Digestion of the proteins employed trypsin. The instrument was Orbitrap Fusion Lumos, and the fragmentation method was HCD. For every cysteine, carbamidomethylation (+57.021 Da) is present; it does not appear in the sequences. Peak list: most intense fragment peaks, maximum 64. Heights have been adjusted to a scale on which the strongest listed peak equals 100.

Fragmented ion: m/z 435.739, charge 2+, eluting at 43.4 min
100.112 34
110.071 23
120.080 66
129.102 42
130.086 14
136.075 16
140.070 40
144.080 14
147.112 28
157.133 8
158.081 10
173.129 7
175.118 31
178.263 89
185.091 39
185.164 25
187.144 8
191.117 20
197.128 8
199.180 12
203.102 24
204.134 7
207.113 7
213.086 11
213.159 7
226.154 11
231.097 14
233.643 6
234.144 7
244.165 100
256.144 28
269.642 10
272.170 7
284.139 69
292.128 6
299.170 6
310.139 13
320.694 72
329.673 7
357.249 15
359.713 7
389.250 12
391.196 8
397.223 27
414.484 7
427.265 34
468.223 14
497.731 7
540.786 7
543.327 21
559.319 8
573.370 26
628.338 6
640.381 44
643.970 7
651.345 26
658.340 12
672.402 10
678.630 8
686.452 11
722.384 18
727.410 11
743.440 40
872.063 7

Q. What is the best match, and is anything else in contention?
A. ETPWLPK
Probability: 99%

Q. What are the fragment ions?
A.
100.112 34 unassigned
110.071 23 unassigned
120.080 66 unassigned
129.102 42 y1-H2O
130.086 14 y1-NH3
136.075 16 unassigned
140.070 40 unassigned
144.080 14 unassigned
147.112 28 y1
157.133 8 unassigned
158.081 10 unassigned
173.129 7 unassigned
175.118 31 unassigned
178.263 89 unassigned
185.091 39 unassigned
185.164 25 unassigned
187.144 8 unassigned
191.117 20 unassigned
197.128 8 unassigned
199.180 12 unassigned
203.102 24 a2
204.134 7 unassigned
207.113 7 unassigned
213.086 11 b2-H2O
213.159 7 unassigned
226.154 11 y2-H2O
231.097 14 b2
233.643 6 unassigned
234.144 7 unassigned
244.165 100 y2
256.144 28 unassigned
269.642 10 unassigned
272.170 7 y4 2+
284.139 69 unassigned
292.128 6 unassigned
299.170 6 unassigned
310.139 13 b3-H2O
320.694 72 y5 2+
329.673 7 unassigned
357.249 15 y3
359.713 7 unassigned
389.250 12 unassigned
391.196 8 unassigned
397.223 27 int(PWL)
414.484 7 unassigned
427.265 34 unassigned
468.223 14 unassigned
497.731 7 unassigned
540.786 7 unassigned
543.327 21 y4
559.319 8 unassigned
573.370 26 unassigned
628.338 6 unassigned
640.381 44 y5
643.970 7 unassigned
651.345 26 unassigned
658.340 12 unassigned
672.402 10 unassigned
678.630 8 unassigned
686.452 11 unassigned
722.384 18 unassigned
727.410 11 unassigned
743.440 40 unassigned
872.063 7 unassigned

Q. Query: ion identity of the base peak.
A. At m/z 244.165: y2, corresponding to the last 2 residues (PK), charge 1+.

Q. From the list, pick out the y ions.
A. y1, y2, y3, y4 and y5.

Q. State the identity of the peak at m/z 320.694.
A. mz=320.694; ion=y5 2+; description=the last 5 residues (PWLPK), charge 2+

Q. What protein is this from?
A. Protein-arginine deiminase (PADI2, A0A096MV57, Papio anubis), residues 158 to 164.